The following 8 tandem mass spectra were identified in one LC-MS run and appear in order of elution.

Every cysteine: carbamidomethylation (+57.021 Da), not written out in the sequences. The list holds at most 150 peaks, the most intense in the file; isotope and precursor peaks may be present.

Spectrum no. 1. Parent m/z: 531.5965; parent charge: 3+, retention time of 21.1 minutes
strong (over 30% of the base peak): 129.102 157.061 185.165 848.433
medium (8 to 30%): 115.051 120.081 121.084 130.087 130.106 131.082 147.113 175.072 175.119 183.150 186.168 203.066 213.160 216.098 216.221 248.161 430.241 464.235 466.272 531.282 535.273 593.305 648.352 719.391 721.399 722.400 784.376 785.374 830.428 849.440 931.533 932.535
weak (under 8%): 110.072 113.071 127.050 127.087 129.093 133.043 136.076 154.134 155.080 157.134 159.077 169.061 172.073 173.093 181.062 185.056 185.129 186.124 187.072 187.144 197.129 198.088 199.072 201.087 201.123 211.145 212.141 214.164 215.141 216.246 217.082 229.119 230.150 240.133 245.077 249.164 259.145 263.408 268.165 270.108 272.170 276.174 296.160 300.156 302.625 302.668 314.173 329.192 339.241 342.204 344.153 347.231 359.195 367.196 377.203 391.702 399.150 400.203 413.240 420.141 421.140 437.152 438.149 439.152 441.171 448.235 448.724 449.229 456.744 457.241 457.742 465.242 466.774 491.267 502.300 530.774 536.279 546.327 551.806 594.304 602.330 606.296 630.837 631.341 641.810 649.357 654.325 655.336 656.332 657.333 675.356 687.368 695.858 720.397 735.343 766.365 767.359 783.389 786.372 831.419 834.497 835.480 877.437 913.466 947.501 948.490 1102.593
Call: SDEGTGNPIKYTGPR at M+1 (0.99)
Labelled peaks: 136.076 (immonium Y) | 175.072 (a2) | 175.119 (y1) | 185.056 (b2-H2O) | 203.066 (b2) | 272.170 (y2) | 329.192 (y3) | 430.241 (y4) | 466.272 (y8++) | 466.774 (y8++ iso1) | 551.806 (y10++) | 593.305 (y5) | 594.304 (y5 iso1) | 602.330 (y11++) | 630.837 (y12++) | 631.341 (y12++ iso1) | 721.399 (y6) | 722.400 (y6 iso1) | 931.533 (y8) | 932.535 (y8 iso1) | 1102.593 (y10)

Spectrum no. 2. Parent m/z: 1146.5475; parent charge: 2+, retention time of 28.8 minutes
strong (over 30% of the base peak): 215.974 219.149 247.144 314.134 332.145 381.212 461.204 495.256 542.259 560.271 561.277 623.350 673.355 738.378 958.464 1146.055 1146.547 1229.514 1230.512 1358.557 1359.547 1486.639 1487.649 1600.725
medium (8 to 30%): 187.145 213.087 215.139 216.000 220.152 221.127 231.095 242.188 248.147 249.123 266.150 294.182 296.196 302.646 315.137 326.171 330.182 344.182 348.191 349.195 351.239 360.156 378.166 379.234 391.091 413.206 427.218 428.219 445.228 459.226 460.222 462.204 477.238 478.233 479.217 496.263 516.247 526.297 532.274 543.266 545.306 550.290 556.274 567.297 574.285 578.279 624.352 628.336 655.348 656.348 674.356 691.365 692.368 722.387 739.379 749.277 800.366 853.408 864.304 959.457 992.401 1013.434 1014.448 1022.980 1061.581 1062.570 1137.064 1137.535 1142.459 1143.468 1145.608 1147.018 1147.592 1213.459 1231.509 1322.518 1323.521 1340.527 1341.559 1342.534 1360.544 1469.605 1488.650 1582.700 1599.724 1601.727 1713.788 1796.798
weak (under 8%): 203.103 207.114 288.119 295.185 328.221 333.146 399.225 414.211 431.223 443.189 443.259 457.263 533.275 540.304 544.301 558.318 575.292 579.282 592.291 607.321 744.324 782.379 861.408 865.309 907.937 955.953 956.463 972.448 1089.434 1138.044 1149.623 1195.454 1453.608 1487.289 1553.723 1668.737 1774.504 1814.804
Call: VFTETIIKESECDDKNSFK at M+2 (0.99)
Labelled peaks: 219.149 (a2) | 220.152 (a2 iso1) | 247.144 (b2) | 248.147 (b2 iso1) | 294.182 (y2) | 295.185 (y2 iso1) | 314.134 (int(TET-H2O)) | 315.137 (int(TET-H2O) iso1) | 326.171 (int(ETI-H2O)) | 328.221 (int(TII)) | 330.182 (b3-H2O) | 332.145 (int(TET)) | 333.146 (int(TET) iso1) | 344.182 (int(ETI)) | 348.191 (b3) | 349.195 (b3 iso1) | 360.156 (int(FTE-H2O)) | 378.166 (int(FTE)) | 381.212 (y3) | 391.091 (int(CDD)) | 445.228 (int(TETI)) | 457.263 (int(ETII)) | 459.226 (b4-H2O) | 477.238 (b4) | 478.233 (y4-NH3) | 479.217 (int(FTET)) | 495.256 (y4) | 496.263 (y4 iso1) | 550.290 (a5) | 560.271 (b5-H2O) | 561.277 (b5-H2O iso1) | 578.279 (b5) | 579.282 (b5 iso1) | 623.350 (y5) | 624.352 (y5 iso1) | 673.355 (b6-H2O) | 674.356 (b6-H2O iso1) | 691.365 (b6) | 692.368 (b6 iso1) | 738.378 (y6) | 739.379 (y6 iso1) | 800.366 (y13++) | 853.408 (y7) | 1013.434 (y8) | 1061.581 (b9) | 1142.459 (y9) | 1143.468 (y9 iso1) | 1229.514 (y10) | 1230.512 (y10 iso1) | 1231.509 (y10 iso2) | 1340.527 (y11-H2O) | 1358.557 (y11) | 1469.605 (y12-NH3) | 1486.639 (y12) | 1487.649 (y12 iso1) | 1488.650 (y12 iso2) | 1582.700 (y13-NH3) | 1599.724 (y13) | 1600.725 (y13 iso1) | 1601.727 (y13 iso2)

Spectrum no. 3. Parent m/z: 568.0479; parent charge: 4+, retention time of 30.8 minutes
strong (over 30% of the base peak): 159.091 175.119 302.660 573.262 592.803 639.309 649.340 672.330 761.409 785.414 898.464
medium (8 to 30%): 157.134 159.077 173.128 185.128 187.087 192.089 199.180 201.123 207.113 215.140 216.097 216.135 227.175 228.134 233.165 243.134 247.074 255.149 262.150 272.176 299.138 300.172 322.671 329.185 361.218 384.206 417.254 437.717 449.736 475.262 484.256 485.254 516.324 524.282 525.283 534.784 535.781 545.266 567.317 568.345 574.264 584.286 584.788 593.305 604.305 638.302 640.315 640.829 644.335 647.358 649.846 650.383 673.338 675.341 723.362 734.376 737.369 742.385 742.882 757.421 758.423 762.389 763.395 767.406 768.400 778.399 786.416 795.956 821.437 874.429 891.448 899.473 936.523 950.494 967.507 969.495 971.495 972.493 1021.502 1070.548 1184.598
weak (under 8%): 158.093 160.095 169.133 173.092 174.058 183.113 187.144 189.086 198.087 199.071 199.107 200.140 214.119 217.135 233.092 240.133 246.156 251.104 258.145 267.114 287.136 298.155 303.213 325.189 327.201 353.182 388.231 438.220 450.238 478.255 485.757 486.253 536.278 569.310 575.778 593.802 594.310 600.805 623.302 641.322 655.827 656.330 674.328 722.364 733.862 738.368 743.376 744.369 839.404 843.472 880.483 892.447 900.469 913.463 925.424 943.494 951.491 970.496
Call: SAREEVLWLNTAHNMVNKR at M+1 (0.99)
Labelled peaks: 158.093 (b3++) | 159.077 (b2) | 159.091 (immonium W) | 160.095 (immonium W iso1) | 173.092 (int(TA)) | 175.119 (y1) | 198.087 (int(NT-H2O)) | 200.140 (int(LN-CO)) | 214.119 (int(VN)) | 216.097 (int(NT)) | 228.134 (int(LN)) | 272.176 (int(LW-CO)) | 287.136 (b5++) | 298.155 (b3-NH3) | 300.172 (int(LW)) | 303.213 (y2) | 384.206 (b7-H2O++) | 417.254 (y3) | 449.736 (y7++) | 450.238 (y7++ iso1) | 485.254 (y8++) | 485.757 (y8++ iso1) | 516.324 (y4) | 535.781 (y9++) | 536.278 (y9++ iso1) | 545.266 (a5) | 573.262 (b5) | 574.264 (b5 iso1) | 584.286 (y10-NH3++) | 584.788 (y10-NH3++ iso1) | 592.803 (y10++) | 593.305 (y10++ iso1) | 593.802 (y10++ iso2) | 640.829 (y11-NH3++) | 644.335 (a6) | 647.358 (y5) | 649.340 (y11++) | 649.846 (y11++ iso1) | 672.330 (b6) | 673.338 (b6 iso1) | 733.862 (y12-NH3++) | 742.385 (y12++) | 742.882 (y12++ iso1) | 757.421 (a7) | 758.423 (a7 iso1) | 761.409 (y6) | 767.406 (b7-H2O) | 785.414 (b7) | 786.416 (b7 iso1) | 898.464 (y7) | 899.473 (y7 iso1) | 900.469 (y7 iso2) | 943.494 (a8) | 969.495 (y8) | 970.496 (y8 iso1) | 971.495 (b8) | 972.493 (b8 iso1) | 1070.548 (y9) | 1184.598 (y10)

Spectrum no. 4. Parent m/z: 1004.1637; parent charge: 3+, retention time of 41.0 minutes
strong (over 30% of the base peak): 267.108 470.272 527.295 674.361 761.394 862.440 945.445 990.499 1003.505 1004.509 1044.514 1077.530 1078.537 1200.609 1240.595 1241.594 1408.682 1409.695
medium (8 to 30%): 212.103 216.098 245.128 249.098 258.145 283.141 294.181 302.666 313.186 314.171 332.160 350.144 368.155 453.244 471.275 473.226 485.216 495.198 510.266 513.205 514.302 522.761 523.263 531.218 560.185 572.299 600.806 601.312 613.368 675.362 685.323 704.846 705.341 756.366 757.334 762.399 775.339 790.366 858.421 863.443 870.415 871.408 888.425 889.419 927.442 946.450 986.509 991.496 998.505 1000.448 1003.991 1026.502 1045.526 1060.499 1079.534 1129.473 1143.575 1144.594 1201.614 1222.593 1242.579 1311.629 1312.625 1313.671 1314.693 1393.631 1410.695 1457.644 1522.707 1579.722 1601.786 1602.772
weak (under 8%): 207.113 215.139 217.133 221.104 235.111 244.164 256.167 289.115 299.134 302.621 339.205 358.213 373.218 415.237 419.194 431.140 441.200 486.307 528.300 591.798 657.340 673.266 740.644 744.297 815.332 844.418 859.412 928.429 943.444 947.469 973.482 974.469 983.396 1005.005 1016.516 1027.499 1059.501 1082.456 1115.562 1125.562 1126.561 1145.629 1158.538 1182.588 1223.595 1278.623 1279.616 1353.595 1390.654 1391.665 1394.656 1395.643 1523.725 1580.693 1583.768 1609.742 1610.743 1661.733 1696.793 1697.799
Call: EHTYPFIGVVGLSSNPAYSQTSFGPPTR at M+1 (0.98)
Labelled peaks: 212.103 (int(NP)) | 216.098 (int(SQ)) | 217.133 (int(PF-CO)) | 245.128 (int(PF)) | 249.098 (b2-H2O) | 256.167 (int(GVV)) | 258.145 (int(GLS)) | 267.108 (b2) | 283.141 (int(NPA)) | 289.115 (int(SSN)) | 299.134 (int(SNP)) | 313.186 (int(GVVG)) | 332.160 (int(PAY)) | 350.144 (b3-H2O) | 358.213 (int(PFI)) | 368.155 (b3) | 373.218 (y3) | 419.194 (int(PAYS)) | 453.244 (y4-NH3) | 470.272 (y4) | 471.275 (y4 iso1) | 473.226 (b8++) | 510.266 (y5-NH3) | 513.205 (b4-H2O) | 514.302 (int(PFIGV)) | 522.761 (b9++) | 523.263 (b9++ iso1) | 527.295 (y5) | 528.300 (y5 iso1) | 531.218 (b4) | 572.299 (b10++) | 591.798 (b11-H2O++) | 600.806 (b11++) | 601.312 (b11++ iso1) | 613.368 (int(PFIGVV)) | 674.361 (y6) | 675.362 (y6 iso1) | 704.846 (y13++) | 757.334 (b6-H2O) | 761.394 (y7) | 762.399 (y7 iso1) | 775.339 (b6) | 862.440 (y8) | 863.443 (y8 iso1) | 870.415 (b7-H2O) | 888.425 (b7) | 927.442 (b8-H2O) | 945.445 (b8) | 946.450 (b8 iso1) | 973.482 (y9-NH3) | 990.499 (y9) | 991.496 (y9 iso1) | 1016.516 (a9) | 1026.502 (b9-H2O) | 1027.499 (b9-H2O iso1) | 1044.514 (b9) | 1045.526 (b9 iso1) | 1060.499 (y10-NH3) | 1077.530 (y10) | 1078.537 (y10 iso1) | 1079.534 (y10 iso2) | 1125.562 (b10-H2O) | 1126.561 (b10-H2O iso1) | 1143.575 (b10) | 1182.588 (b11-H2O) | 1200.609 (b11) | 1201.614 (b11 iso1) | 1222.593 (y11-H2O) | 1223.595 (y11-H2O iso1) | 1240.595 (y11) | 1241.594 (y11 iso1) | 1311.629 (y12) | 1312.625 (y12 iso1) | 1391.665 (y13-NH3) | 1408.682 (y13) | 1409.695 (y13 iso1) | 1410.695 (y13 iso2) | 1601.786 (b15) | 1696.793 (y16) | 1697.799 (y16 iso1)

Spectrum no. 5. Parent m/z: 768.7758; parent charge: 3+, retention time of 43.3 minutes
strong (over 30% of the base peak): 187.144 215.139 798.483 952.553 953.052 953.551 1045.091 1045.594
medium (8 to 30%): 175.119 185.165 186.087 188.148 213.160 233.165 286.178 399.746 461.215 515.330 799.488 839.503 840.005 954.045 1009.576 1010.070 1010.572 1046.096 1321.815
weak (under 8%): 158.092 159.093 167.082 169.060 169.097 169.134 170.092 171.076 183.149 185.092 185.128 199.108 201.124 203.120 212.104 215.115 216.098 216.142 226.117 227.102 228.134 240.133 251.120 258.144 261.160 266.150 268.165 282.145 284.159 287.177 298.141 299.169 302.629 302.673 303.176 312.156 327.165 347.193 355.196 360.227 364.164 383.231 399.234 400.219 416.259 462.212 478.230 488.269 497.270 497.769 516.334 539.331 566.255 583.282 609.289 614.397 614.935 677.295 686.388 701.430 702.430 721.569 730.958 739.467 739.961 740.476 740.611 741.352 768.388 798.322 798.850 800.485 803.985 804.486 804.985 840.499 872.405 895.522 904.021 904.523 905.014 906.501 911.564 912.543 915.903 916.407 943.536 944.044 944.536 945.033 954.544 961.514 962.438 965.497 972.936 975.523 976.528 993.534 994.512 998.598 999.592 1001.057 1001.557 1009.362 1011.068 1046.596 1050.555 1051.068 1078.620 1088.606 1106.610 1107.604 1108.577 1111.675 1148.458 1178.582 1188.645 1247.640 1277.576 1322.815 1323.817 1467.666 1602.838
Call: TLANPEAERPLLSLPSVVLGAR at M+1 (0.99)
Labelled peaks: 158.092 (y1-NH3) | 167.082 (int(PS-H2O)) | 175.119 (y1) | 185.092 (int(PS)) | 185.128 (int(LA)) | 185.165 (int(VL-CO)) | 186.087 (int(AN)) | 187.144 (a2) | 188.148 (a2 iso1) | 199.108 (int(PE-CO)) | 201.124 (int(LS)) | 212.104 (int(NP)) | 213.160 (int(VL)) | 215.139 (b2) | 216.142 (b2 iso1) | 227.102 (int(PE)) | 266.150 (int(PSV-H2O)) | 268.165 (b3-H2O) | 284.159 (int(PSV)) | 286.178 (b3) | 298.141 (int(PEA)) | 299.169 (int(LAN)) | 383.231 (int(PSVV)) | 399.234 (y4-NH3) | 399.746 (y8++) | 400.219 (b4) | 416.259 (y4) | 497.270 (b5) | 515.330 (y5) | 516.334 (y5 iso1) | 583.282 (int(PEAER)) | 609.289 (b6-NH3) | 614.397 (y6) | 701.430 (y7) | 702.430 (y7 iso1) | 730.958 (y14-NH3++) | 739.467 (y14++) | 798.483 (y8) | 799.488 (y8 iso1) | 800.485 (y8 iso2) | 803.985 (y15++) | 804.486 (y15++ iso1) | 804.985 (y15++ iso2) | 839.503 (y16++) | 840.005 (y16++ iso1) | 895.522 (y17-NH3++) | 904.021 (y17++) | 904.523 (y17++ iso1) | 911.564 (y9) | 943.536 (y18-H2O++) | 944.044 (y18-NH3++) | 952.553 (y18++) | 953.052 (y18++ iso1) | 953.551 (y18++ iso2) | 954.045 (y18++ iso3) | 998.598 (y10) | 1009.576 (y19++) | 1010.070 (y19++ iso1) | 1010.572 (y19++ iso2) | 1011.068 (y19++ iso3) | 1045.091 (y20++) | 1045.594 (y20++ iso1) | 1046.096 (y20++ iso2) | 1046.596 (y20++ iso3) | 1111.675 (y11) | 1321.815 (y13) | 1322.815 (y13 iso1) | 1323.817 (y13 iso2)

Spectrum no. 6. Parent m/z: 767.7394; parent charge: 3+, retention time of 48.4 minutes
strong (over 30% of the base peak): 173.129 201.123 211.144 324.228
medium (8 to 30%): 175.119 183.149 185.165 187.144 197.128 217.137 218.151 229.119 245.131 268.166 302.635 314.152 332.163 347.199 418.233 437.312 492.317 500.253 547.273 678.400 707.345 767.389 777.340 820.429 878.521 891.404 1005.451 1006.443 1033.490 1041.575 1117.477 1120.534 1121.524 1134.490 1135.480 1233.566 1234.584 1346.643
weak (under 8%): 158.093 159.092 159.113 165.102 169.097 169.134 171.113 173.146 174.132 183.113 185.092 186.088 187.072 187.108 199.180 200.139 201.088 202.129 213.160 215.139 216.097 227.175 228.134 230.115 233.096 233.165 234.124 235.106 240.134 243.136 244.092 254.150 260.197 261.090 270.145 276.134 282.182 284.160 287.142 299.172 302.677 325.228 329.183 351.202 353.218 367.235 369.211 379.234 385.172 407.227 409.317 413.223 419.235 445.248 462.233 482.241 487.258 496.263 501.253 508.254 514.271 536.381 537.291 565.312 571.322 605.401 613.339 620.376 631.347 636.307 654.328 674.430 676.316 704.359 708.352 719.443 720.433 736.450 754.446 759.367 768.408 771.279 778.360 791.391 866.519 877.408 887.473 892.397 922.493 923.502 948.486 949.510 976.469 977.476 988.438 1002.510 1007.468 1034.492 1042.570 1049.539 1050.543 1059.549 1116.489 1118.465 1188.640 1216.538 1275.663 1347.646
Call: SIMLSVPLLLVENNTEEAEAK at M+1 (0.99)
Labelled peaks: 173.129 (a2) | 174.132 (a2 iso1) | 183.113 (b2-H2O) | 200.139 (y2-H2O) | 201.123 (b2) | 202.129 (b2 iso1) | 218.151 (y2) | 284.160 (int(SVP)) | 314.152 (b3-H2O) | 324.228 (int(PLL)) | 325.228 (int(PLL) iso1) | 329.183 (y3-H2O) | 332.163 (b3) | 347.199 (y3) | 418.233 (y4) | 419.235 (y4 iso1) | 437.312 (int(PLLL)) | 445.248 (b4) | 514.271 (b5-H2O) | 536.381 (int(PLLLV)) | 547.273 (y5) | 613.339 (b6-H2O) | 631.347 (b6) | 676.316 (y6) | 891.404 (y8) | 988.438 (y9-NH3) | 1005.451 (y9) | 1116.489 (y10-H2O) | 1117.477 (y10-NH3) | 1134.490 (y10) | 1216.538 (y11-NH3) | 1233.566 (y11) | 1346.643 (y12) | 1347.646 (y12 iso1)

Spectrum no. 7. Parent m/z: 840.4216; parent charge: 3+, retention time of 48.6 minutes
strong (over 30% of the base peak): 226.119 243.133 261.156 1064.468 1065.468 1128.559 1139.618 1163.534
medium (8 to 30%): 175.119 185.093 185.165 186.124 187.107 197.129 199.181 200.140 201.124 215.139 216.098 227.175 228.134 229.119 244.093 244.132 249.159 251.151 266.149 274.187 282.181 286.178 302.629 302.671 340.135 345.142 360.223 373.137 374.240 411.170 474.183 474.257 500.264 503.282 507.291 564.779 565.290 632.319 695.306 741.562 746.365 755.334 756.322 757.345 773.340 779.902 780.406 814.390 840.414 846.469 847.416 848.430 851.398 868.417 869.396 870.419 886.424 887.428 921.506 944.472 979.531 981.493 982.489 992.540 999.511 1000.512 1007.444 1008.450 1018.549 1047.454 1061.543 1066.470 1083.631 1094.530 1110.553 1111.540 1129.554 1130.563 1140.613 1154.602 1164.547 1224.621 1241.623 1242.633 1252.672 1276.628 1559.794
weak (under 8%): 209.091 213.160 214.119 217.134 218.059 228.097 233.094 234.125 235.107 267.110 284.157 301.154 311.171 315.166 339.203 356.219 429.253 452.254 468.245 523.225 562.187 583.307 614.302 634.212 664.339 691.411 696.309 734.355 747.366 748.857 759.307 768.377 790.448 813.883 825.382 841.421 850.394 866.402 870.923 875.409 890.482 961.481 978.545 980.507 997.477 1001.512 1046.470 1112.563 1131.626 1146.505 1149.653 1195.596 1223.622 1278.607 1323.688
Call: GVGTNENTIIEIIVGCTNEEINK at M+2 (0.99)
Labelled peaks: 185.165 (int(IV-CO)) | 186.124 (a3) | 197.129 (int(TI-H2O)) | 199.181 (int(II-CO)) | 200.140 (int(IN-CO)) | 213.160 (int(IV)) | 214.119 (b3) | 215.139 (int(TI)) | 216.098 (int(TN)) | 218.059 (int(GC)) | 227.175 (int(II)) | 228.134 (int(IN)) | 243.133 (int(IE)) | 244.093 (int(NE)) | 244.132 (y2-NH3) | 261.156 (y2) | 315.166 (b4) | 345.142 (int(TNE)) | 356.219 (int(IIE)) | 373.137 (int(NEE)) | 374.240 (y3) | 474.183 (int(TNEE)) | 503.282 (y4) | 632.319 (y5) | 746.365 (y6) | 747.366 (y6 iso1) | 755.334 (b8-H2O) | 756.322 (b8-NH3) | 773.340 (b8) | 847.416 (y7) | 868.417 (b9-H2O) | 869.396 (b9-NH3) | 886.424 (b9) | 887.428 (b9 iso1) | 980.507 (y17++) | 981.493 (b10-H2O) | 982.489 (b10-NH3) | 999.511 (b10) | 1000.512 (b10 iso1) | 1001.512 (b10 iso2) | 1007.444 (y8) | 1008.450 (y8 iso1) | 1064.468 (y9) | 1065.468 (y9 iso1) | 1066.470 (y9 iso2) | 1110.553 (b11-H2O) | 1128.559 (b11) | 1129.554 (b11 iso1) | 1130.563 (b11 iso2) | 1146.505 (y10-NH3) | 1163.534 (y10) | 1164.547 (y10 iso1) | 1223.622 (b12-H2O) | 1224.621 (b12-NH3) | 1276.628 (y11)

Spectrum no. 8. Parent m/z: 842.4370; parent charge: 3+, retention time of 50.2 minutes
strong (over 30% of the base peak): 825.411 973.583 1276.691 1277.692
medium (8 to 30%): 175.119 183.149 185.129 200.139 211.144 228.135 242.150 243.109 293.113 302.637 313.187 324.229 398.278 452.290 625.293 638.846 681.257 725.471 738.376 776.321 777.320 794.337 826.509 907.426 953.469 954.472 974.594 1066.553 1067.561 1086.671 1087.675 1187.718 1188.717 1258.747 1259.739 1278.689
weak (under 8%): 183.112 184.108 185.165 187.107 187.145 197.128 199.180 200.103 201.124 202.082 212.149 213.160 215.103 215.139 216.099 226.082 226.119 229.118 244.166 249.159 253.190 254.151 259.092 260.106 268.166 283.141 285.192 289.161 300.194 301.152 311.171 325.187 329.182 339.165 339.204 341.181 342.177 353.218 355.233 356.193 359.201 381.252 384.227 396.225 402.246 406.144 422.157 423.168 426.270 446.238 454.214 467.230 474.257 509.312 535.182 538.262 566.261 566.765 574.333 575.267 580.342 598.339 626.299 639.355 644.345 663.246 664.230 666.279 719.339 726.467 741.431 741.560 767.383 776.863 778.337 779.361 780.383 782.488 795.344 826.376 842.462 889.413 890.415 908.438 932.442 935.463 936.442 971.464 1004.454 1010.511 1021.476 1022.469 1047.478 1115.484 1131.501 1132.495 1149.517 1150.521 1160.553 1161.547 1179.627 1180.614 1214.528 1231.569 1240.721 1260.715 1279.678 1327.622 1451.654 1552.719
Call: QMYEELLNQVPILQSLSAYER at M+1 (0.90)
Labelled peaks: 175.119 (y1) | 260.106 (b2) | 311.171 (int(LQS-H2O)) | 324.229 (int(PIL)) | 325.187 (int(QVP)) | 329.182 (int(LQS)) | 342.177 (int(NQV)) | 355.233 (int(ILQ)) | 356.193 (int(LNQ)) | 406.144 (b3-NH3) | 422.157 (int(YEE)) | 423.168 (b3) | 467.230 (y3) | 535.182 (b4-NH3) | 538.262 (y4) | 625.293 (y5) | 626.299 (y5 iso1) | 638.846 (y11++) | 663.246 (b5-H2O) | 664.230 (b5-NH3) | 681.257 (b5) | 738.376 (y6) | 776.321 (b6-H2O) | 777.320 (b6-H2O iso1) | 794.337 (b6) | 795.344 (b6 iso1) | 825.411 (y7) | 889.413 (b7-H2O) | 890.415 (b7-H2O iso1) | 907.426 (b7) | 935.463 (y8-H2O) | 936.442 (y8-NH3) | 953.469 (y8) | 954.472 (y8 iso1) | 1004.454 (b8-NH3) | 1021.476 (b8) | 1066.553 (y9) | 1067.561 (y9 iso1) | 1131.501 (b9-H2O) | 1132.495 (b9-NH3) | 1149.517 (b9) | 1150.521 (b9 iso1) | 1179.627 (y10) | 1231.569 (b10-NH3) | 1276.691 (y11) | 1277.692 (y11 iso1) | 1278.689 (y11 iso2) | 1327.622 (b11-H2O)

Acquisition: Sample from Echinococcus multilocularis. The study characterises the proteome of in vitro grown Echinococcus multilocularis metacestodes, comparing vesicle tissue, vesicle fluid and conditioned culture medium, plus vesicle fluid from infected mice, and uses targeted proteomics to follow uptake of HA-tagged antigen B subunits. Conditions of this sample: material: metacestode vesicle tissue; method: nanoLC C18, Q Exactive, data-dependent label-free. Digested with trypsin. The spectra were recorded with HCD fragmentation.